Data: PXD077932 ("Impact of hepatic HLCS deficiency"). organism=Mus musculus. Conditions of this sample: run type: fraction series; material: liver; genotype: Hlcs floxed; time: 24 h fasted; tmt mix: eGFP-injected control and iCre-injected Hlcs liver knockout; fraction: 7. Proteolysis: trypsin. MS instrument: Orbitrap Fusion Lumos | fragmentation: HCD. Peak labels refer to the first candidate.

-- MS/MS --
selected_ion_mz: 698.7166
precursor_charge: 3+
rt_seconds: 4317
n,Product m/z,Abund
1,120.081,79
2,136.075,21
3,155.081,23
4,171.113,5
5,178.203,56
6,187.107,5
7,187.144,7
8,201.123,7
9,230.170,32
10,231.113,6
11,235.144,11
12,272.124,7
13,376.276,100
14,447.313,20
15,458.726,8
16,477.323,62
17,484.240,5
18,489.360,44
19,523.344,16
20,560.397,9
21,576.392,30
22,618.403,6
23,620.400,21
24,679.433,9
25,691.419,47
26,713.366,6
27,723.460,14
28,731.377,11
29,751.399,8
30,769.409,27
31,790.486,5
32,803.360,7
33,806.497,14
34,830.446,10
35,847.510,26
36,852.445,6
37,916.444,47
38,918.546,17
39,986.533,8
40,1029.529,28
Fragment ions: 376.276: y1 +K[+229.1629] | 477.323: y2 +T | 576.392: y3 +V | 691.419: y4 +D | 790.486: y5 +V | 847.510: y6 +G | 918.546: y7 +A | 769.409: b8 | 916.444: b9 +M[+15.9949] | 1029.529: b10 +I | 751.399: b8-H2O | 852.445: b9-CH4SO | 155.081: int(PG) | 171.113: int(GI) | 201.123: int(IS) | 272.124: int(GVD) | 484.240: int(PGISE) | 120.081: immonium F | 230.170: cleaved tag
ID: LPGISETAM[+15.9949]IFAGVDVTK[+229.1629], 0.98
Modified residues: oxidation on M9 and a TMT 6/10/11-plex tag on K18 | Calculated mass: 2093.1281 Da | Mass error: -0.1 ppm | Cleavages seen: 10 of 17 | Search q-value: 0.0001 | Protein match: Succinate dehydrogenase [ubiquinone] flavoprotein subunit, mitochondrial (Sdha, Q8K2B3) | Location: 380-397 | Species: Mus musculus | Measured neutral mass: 2093.128 Da